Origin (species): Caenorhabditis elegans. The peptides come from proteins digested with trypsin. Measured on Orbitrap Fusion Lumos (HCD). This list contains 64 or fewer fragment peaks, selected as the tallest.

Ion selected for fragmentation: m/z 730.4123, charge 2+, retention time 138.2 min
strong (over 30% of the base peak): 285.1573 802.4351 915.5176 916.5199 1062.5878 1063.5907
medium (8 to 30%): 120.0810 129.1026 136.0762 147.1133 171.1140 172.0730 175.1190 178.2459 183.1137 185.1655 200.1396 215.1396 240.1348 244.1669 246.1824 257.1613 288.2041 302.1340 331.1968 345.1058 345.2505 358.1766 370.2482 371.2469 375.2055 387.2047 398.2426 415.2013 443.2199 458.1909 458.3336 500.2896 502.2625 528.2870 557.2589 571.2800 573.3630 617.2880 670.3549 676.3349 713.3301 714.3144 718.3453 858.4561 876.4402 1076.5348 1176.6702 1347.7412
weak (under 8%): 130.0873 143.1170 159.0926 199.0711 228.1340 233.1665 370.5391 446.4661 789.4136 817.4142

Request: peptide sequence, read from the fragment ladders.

Given a precursor m/z of 730.4123 and a charge of 2+, the neutral mass equals 1458.810 Da.

y ions, from the C-terminus, starting at water plus a proton (19.018):
y1 147.1133: +128.0955 = K
y2 246.1824: +99.0691 = V
y3 345.2505: +99.0681 = V
y4 458.3336: +113.0831 = L/I
y5 573.3630: +115.0294 = D
y7 802.4351: +229.0721 = a gap that could be D + N
y8 915.5176: +113.0825 = L/I
y9 1062.5878: +147.0702 = F
The whole peptide (MH+) lies 397.23 above the last y ion, matching a gap, left open

b series, N-terminal end first, starting from the mass of a proton (1.007):
b2 171.1140: +170.1067 = a gap that could be A + V, or G + L/I
b3 285.1573: +114.0433 = N
b4 398.2426: +113.0853 = L/I

These singly charged ions give only part of the sequence: <gap 170.1067>NLFL<gap 229.0721>DLVVK. I and L are not distinguished.

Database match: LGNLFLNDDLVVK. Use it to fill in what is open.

The gap of 170.1067 is LG, calculated 170.106.
The gap of 229.0721 is ND, calculated 229.070.
Calculated mass 1458.808 Da; observed 1458.810 Da.

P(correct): 99%
Assigned peaks: {"120.0810": "immonium F", "129.1026": "y1-H2O", "130.0873": "y1-NH3", "143.1170": "a2", "147.1133": "y1", "171.1140": "b2", "246.1824": "y2", "257.1613": "a3", "285.1573": "b3", "345.1058": "int(NDD)", "345.2505": "y3", "370.2482": "a4", "375.2055": "int(NLF)", "398.2426": "b4", "458.1909": "int(LNDD)", "458.3336": "y4", "528.2870": "b5-NH3", "573.3630": "y5", "802.4351": "y7", "915.5176": "y8", "916.5199": "y8 isotope", "1062.5878": "y9", "1063.5907": "y9 isotope"}